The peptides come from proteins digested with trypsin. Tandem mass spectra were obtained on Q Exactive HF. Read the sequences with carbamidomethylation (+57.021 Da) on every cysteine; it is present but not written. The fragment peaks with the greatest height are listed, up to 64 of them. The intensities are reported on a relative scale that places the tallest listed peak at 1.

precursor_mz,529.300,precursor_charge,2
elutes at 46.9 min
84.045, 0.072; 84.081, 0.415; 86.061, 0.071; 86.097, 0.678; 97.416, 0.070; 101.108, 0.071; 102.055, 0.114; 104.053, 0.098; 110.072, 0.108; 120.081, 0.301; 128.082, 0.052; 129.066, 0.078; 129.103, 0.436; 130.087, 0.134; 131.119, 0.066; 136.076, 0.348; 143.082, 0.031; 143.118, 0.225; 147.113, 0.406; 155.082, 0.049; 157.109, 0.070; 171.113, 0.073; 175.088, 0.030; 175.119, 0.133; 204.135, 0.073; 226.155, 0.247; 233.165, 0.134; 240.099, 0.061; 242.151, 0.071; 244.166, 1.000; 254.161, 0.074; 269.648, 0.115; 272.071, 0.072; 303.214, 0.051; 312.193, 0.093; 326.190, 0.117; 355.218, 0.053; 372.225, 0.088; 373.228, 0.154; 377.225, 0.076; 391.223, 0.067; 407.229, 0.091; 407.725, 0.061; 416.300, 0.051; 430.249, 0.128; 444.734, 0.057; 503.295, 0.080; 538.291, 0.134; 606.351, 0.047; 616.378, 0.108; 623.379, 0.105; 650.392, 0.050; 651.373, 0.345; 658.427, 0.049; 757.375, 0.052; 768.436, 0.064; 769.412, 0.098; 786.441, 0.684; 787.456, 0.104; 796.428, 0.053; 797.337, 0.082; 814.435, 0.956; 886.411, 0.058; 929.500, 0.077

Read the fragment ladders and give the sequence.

The precursor is at m/z 529.300, its charge is 2+, and its neutral mass is 1056.585 Da.

y series, C-terminal end first, starting from the mass of water plus a proton (19.018):
y1 147.113: +128.095 = K
y2 244.166: +97.053 = P
y3 407.229: +163.063 = Y
Going from the last y ion to the whole peptide (MH+): 650.36 = a stretch that the mass alone does not identify

b ions read from the N-terminal end; the starting point is a proton (1.007):
b2 254.161: +253.154 = a gap that fits P + R (order open)
b3 391.223: +137.062 = H
b4 538.291: +147.068 = F
b5 651.373: +113.082 = L/I
b6 814.435: +163.062 = Y
Last b ion to MH+ minus water: 225.15 = a gap that fits K + P (order open)

What the steps support is [gap 253.154]HFLYPK; they leave the rest open. Mass does not tell L from I, so L stands for either.

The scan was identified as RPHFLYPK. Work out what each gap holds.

RP weighs 253.154, for the gap of 253.154.
Peptide mass: 1056.587 Da (calculated).

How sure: 99%
Assignments:
  147.113 y1
  244.166 y2
  407.229 y3
  254.161 b2
  391.223 b3
  538.291 b4
  269.648 b4 2+
  651.373 b5
  326.190 b5 2+
  814.435 b6
  407.725 b6 2+
  129.103 y1-H2O
  130.087 y1-NH3
  226.155 y2-H2O
  796.428 b6-H2O
  623.379 a5
  786.441 a6
  84.081 immonium K-NH3
  86.097 immonium L/I
  101.108 immonium K
  110.072 immonium H
  120.081 immonium F
  136.076 immonium Y